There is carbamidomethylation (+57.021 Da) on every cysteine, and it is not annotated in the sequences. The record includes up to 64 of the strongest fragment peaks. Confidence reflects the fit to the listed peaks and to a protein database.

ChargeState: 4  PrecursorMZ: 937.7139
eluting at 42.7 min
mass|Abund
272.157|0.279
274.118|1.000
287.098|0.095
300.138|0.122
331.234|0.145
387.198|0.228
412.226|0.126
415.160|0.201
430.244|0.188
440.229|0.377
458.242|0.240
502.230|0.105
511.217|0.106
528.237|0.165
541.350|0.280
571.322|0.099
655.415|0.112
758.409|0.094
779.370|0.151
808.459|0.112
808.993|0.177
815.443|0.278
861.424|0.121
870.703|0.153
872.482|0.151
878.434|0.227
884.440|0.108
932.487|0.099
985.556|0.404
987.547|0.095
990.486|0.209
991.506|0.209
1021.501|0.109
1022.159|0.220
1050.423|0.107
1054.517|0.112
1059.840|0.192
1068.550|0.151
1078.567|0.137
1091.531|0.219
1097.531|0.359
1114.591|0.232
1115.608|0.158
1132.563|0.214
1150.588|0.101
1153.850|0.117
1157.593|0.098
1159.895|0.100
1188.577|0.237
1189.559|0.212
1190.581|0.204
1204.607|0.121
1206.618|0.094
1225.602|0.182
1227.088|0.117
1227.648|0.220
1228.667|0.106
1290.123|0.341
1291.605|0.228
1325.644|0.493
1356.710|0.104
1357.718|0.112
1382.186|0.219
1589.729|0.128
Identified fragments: 1325.64 -> y_23++; 985.56 -> y_9; 440.23 -> b_4-H2O; 1097.53 -> y_29+++; 1290.12 -> y_22++; 272.16 -> b_3; 815.44 -> y_7; 458.24 -> b_4; 1188.58 -> y_31+++; 1114.59 -> y_10; 1382.19 -> y_24++; 1132.56 -> y_19++; 415.16 -> int(DGNQ); 1059.84 -> y_28+++; 430.24 -> a_4; 1225.60 -> y_21++; 872.48 -> y_15++; 331.23 -> y_3; 655.42 -> y_6; 1357.72 -> y_12 isotope; 1021.50 -> y_27+++; 502.23 -> int(SWLD); 1356.71 -> y_12; 571.32 -> b_5; 287.10 -> int(DGN)
Peptide candidates: {"AISWLDGNQLAEADEFEDKMKELEGICNPIIAK": "99%"}
Modifications: only the fixed ones | Formula: C164H259N41O55S2 | Calculated monoisotopic mass: 3746.8172 Da | Precursor mass error: +2.5 ppm | Share of listed intensity explained: 45% | Backbone bonds with an ion: 17 of 32 | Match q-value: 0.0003 | Observed mass: 3746.826 Da

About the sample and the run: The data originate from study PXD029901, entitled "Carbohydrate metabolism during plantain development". The material is from Musa AAB Group. Fruit pulp proteomes of two plantain banana cultivars were followed from bunch emergence to maturity to study starch and sugar synthesis and breakdown. Five plants per cultivar were sampled repeatedly, one fruit per plant, at successive weeks after bunch emergence (6 to 12 weeks analysed by proteomics), combined with metabolite quantification and flux modelling. Sample conditions: material: fruit pulp; extract: phenol extraction, ammonium acetate precipitation, tryptic digest. Digestion of the proteins employed trypsin. Instrument: Q Exactive.